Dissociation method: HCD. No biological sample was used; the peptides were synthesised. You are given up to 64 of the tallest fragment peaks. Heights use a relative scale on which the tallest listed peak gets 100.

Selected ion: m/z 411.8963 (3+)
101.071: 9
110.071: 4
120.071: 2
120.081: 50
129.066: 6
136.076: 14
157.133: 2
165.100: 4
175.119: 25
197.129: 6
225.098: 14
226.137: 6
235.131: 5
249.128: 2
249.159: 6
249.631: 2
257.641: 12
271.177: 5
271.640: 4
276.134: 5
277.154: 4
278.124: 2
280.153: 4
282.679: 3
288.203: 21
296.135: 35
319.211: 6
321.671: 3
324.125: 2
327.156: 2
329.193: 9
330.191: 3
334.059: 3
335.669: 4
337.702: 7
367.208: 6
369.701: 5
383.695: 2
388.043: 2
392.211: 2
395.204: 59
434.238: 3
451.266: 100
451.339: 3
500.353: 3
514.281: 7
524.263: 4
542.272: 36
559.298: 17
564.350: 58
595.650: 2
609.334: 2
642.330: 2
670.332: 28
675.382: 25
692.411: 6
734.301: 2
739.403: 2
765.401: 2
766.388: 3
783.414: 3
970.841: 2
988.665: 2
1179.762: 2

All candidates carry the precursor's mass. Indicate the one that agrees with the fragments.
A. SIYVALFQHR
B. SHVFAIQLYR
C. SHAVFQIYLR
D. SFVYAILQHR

C. b and y ions matched: 1 for A, 9 for B, 16 for C and 1 for D.

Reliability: high
Peak identities:
101.071	immonium Q
110.071	immonium H
120.081	immonium F
136.076	immonium Y
175.119	y1
225.098	b2
226.137	y3^2+
249.159	internal-IY-CO
271.177	y2-NH3
271.640	b5^2+
276.134	internal-FQ
277.154	internal-IY
278.124	b3-H2O
282.679	y4^2+
288.203	y2
296.135	b3
327.156	b6-NH3^2+
335.669	b6^2+
367.208	a4
383.695	b7-NH3^2+
392.211	b7^2+
395.204	b4
434.238	y3-NH3
451.266	y3
514.281	a5
524.263	b5-H2O
542.272	b5
564.350	y4
670.332	b6
675.382	y5-NH3
692.411	y5
765.401	b7-H2O
766.388	b7-NH3
783.414	b7